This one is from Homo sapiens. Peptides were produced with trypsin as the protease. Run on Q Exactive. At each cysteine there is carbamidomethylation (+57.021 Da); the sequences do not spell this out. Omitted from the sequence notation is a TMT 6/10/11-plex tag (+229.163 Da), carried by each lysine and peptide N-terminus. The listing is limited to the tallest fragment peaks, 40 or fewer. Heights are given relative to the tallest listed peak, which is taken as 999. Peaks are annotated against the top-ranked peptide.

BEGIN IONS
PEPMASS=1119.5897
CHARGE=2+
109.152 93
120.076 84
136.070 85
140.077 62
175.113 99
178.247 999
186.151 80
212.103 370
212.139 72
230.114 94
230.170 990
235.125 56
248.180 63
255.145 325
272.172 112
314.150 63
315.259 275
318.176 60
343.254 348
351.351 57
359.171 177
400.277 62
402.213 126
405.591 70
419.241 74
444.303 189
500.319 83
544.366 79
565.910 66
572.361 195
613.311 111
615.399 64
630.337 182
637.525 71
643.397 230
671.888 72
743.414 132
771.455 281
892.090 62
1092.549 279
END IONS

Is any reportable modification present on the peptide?
No, none.

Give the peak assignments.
[(230.170, "intact tag"), (212.103, "PN internal"), (343.254, "b1"), (255.145, "y2-NH3"), (771.455, "b5"), (1092.549, "y9"), (315.259, "a1"), (643.397, "b4"), (572.361, "b3"), (444.303, "b2"), (630.337, "y5"), (359.171, "PNF internal"), (743.414, "y6"), (402.213, "y3-NH3"), (272.172, "y2"), (613.311, "y5-NH3"), (230.114, "TQ internal"), (544.366, "a3"), (419.241, "y3"), (615.399, "a4")]

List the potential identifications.
LTQAQIFDYGEIPNFPR
Conf.: 0.99

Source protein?
Purine nucleoside phosphorylase (PNP, P00491), residues 42 to 58.

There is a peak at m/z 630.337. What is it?
m/z 630.337 is labelled y5, which refers to the last 5 residues (PNFPR), charge 1+.

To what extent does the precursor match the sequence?
The theoretical m/z is 1119.5915, which gives an error of -1.6 ppm.